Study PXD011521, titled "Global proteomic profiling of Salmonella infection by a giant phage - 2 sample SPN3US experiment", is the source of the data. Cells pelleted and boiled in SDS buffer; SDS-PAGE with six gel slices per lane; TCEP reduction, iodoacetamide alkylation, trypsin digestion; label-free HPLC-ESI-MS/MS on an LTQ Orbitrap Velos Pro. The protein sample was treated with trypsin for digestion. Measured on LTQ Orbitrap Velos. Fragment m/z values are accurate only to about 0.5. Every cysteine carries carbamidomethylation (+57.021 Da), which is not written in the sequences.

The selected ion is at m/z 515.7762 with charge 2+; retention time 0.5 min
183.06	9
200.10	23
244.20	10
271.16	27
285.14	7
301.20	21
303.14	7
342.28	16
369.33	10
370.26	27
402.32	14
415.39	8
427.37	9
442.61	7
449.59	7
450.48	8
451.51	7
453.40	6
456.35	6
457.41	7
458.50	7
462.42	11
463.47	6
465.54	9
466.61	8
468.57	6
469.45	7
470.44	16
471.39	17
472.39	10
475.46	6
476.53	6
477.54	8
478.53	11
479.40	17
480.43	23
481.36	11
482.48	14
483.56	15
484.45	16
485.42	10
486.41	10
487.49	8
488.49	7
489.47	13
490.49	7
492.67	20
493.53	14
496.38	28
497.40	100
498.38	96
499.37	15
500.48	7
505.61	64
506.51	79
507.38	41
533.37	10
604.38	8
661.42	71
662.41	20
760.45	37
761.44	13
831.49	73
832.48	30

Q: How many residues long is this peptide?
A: Residue count: 11.

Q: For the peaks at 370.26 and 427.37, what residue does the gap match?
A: For a gap of 57.11, the match is glycine (G), with residue mass 57.02.

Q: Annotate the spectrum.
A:
y4 462.42
y5 +A 533.37
y6 +A 604.38
y7 +G 661.42
y8 +V 760.45
y9 +A 831.49
b2 +AQ 200.10
b3 +A 271.16
b4 +V 370.26
b5 +G 427.37
b2-NH3 183.06
a4 342.28
y10²⁺ or b6-H2O 480.43
prec-H2O²⁺ 506.51
y7+i 662.41
y8+i 761.44
y9+i 832.48

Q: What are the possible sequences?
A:
- AQAVGAADSLK (0.99)

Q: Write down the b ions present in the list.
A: b2, b3, b4 and b5.

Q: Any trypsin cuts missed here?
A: Zero.